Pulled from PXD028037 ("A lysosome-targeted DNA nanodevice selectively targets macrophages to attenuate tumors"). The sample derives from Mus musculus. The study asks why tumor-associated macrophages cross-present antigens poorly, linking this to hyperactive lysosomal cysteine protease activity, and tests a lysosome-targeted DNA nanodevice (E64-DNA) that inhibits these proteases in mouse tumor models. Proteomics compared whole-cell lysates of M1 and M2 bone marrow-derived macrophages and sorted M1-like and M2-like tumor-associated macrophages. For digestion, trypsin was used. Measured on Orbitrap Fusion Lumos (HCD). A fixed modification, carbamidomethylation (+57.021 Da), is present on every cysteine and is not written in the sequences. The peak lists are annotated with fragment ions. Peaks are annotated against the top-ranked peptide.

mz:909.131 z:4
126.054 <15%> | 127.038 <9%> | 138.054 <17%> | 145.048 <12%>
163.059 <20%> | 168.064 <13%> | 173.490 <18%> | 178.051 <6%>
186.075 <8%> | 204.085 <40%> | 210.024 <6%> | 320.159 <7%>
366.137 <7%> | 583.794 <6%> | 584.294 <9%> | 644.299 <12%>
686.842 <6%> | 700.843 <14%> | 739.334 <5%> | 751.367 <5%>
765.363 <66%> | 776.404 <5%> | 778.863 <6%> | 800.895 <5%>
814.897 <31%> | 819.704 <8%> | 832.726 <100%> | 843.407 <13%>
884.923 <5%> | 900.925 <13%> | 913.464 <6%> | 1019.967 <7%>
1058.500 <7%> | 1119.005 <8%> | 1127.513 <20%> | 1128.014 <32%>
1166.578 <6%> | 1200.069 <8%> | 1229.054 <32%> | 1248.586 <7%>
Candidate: unidentified
Measured neutral mass: 3632.495 Da